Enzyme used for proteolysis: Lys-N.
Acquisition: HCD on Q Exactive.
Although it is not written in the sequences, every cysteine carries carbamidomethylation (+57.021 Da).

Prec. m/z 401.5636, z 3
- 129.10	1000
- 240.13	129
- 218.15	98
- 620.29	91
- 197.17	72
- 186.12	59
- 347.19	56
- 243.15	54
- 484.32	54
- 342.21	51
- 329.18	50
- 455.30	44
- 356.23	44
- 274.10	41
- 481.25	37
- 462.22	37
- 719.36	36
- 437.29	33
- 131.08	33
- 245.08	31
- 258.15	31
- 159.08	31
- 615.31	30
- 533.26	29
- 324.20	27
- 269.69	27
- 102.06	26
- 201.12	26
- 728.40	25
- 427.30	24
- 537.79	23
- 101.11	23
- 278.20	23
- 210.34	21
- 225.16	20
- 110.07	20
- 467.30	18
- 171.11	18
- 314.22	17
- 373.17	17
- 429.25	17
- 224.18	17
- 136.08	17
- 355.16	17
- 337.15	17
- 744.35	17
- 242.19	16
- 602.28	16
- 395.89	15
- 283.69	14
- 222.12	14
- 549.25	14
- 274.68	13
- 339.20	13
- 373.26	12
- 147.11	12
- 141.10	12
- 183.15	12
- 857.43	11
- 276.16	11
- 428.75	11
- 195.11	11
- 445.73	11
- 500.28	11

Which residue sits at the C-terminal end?
It is alanine (A).

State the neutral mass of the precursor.
1201.669 Da, calculated as (m/z − 1.00728) × 3.

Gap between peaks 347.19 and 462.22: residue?
Gap 115.03: aspartate (D), residue mass 115.03.

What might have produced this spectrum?
KLGGKVSADEKA
Estimated probability: 99%
Lower-ranked matches: none

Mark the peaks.
- y2, 218.15
- y3, 347.19
- y4, 462.22
- y5, 533.26
- y6, 620.29
- y7, 719.36
- y10^2, 481.25
- y11^2, 537.79
- b2, 242.19
- b4, 356.23
- b5, 484.32
- b9^2, 428.75
- y2-NH3, 201.12
- y3-H2O, 329.18
- y6-H2O, 602.28
- b2-H2O, 224.18
- b2-NH3, 225.16
- b3-H2O^2, 141.10
- b4-NH3, 339.20
- b5-NH3, 467.30
- b6-NH3^2, 283.69
- a1, 101.11
- p-NH3^3, 395.89
- int(VSA-H2O), 240.13
- int(GGK), 243.15
- int(VSA), 258.15
- int(SAD), 274.10
- int(GGKV), 342.21
- int(DEK-H2O), 355.16
- int(DEK), 373.17
- immonium E, 102.06

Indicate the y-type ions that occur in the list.
y2, y3, y4, y5, y6, y7, y10 and y11.

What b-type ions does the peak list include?
b2, b4, b5 and b9.

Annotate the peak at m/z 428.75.
Ion: b9^2. m/z: 428.75. Corresponds to the first 9 residues (KLGGKVSAD), charge 2+.